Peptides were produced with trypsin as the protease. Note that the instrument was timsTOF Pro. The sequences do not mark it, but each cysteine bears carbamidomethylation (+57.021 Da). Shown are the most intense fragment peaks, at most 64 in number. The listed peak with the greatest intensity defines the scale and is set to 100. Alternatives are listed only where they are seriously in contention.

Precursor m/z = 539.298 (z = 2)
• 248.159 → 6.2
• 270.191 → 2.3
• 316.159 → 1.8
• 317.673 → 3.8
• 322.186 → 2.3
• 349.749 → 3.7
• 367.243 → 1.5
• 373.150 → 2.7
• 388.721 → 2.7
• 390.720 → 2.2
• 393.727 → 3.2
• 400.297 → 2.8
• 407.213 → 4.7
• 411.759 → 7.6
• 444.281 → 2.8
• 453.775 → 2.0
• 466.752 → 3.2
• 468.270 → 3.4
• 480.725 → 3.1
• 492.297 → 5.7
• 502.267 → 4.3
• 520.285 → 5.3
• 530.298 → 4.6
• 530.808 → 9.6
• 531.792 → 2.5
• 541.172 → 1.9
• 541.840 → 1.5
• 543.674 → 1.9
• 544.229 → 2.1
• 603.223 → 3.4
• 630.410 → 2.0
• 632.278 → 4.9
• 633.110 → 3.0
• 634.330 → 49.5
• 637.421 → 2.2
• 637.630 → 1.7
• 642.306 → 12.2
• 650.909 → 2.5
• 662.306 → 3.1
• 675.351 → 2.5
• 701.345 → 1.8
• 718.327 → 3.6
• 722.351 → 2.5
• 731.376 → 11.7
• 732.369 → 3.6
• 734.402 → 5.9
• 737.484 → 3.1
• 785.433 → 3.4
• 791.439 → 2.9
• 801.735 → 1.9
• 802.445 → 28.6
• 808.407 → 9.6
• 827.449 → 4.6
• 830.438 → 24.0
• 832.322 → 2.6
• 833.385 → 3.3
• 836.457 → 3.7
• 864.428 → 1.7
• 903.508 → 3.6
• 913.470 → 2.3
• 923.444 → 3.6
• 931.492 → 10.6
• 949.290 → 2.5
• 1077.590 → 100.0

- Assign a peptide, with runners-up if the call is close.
  LRSYNPVTK
Reliability: 98%

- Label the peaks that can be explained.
  634.33 [b5] | 830.44 [b7] | 731.38 [b6] | 931.49 [b8] | 808.41 [y7] | 248.16 [y2] | 520.29 [b4] | 407.21 [b7-NH3++] | 530.30 [parent-H2O++] | 502.27 [b4-H2O] | 317.67 [b5++] | 444.28 [y4] | 270.19 [b2] | 913.47 [b8-H2O]

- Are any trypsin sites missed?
  Cleavage was missed after R2, for a total of 1.

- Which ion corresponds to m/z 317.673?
  Assignment for m/z 317.673: b5++, i.e. the first 5 residues (LRSYN), charge 2+.

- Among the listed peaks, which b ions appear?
  b2, b4, b5, b6, b7 and b8.

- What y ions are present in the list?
  y2, y4 and y7.